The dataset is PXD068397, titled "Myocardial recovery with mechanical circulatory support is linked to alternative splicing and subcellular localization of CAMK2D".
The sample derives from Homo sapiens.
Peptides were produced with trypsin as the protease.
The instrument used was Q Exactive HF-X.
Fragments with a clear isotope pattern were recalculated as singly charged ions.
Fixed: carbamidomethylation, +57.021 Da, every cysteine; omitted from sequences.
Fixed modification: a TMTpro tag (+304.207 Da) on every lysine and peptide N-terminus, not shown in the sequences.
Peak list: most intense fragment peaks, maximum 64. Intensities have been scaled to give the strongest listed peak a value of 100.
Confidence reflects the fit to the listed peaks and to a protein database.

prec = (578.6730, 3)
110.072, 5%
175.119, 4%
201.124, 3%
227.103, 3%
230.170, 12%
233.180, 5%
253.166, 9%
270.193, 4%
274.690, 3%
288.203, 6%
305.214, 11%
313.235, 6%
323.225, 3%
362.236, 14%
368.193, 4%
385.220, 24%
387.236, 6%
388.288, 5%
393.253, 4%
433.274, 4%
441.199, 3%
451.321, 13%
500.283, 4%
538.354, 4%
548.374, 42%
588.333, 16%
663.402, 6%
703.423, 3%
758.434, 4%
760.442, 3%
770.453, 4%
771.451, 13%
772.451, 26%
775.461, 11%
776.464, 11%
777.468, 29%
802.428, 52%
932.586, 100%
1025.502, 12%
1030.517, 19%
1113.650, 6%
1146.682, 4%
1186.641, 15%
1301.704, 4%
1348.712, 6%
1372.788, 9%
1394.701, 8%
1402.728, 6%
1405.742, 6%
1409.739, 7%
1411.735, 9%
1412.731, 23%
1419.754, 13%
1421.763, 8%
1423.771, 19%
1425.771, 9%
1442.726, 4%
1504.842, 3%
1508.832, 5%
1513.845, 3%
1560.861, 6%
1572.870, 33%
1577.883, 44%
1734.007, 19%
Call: GPEVDIRDPK (confidence 99%)
Elemental formula: C64[13C]14H130N16[15N]4O23
Explained intensity: 42%
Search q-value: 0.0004
Source protein: Neuroblast differentiation-associated protein AHNAK (AHNAK, Q09666)
Location: 4624-4633
Species: Homo sapiens
Precursor neutral mass: 1732.997 Da
Ions assigned: 274.690 = y2++; 305.214 = whole tag; 362.236 = b1; 385.220 = int(DIR); 441.199 = int(PEVD); 451.321 = y1; 548.374 = y2; 588.333 = b3; 663.402 = y3; 802.428 = b5; 932.586 = y5; 1146.682 = y7; 1186.641 = b8; 1372.788 = y9; 1734.007 = precursor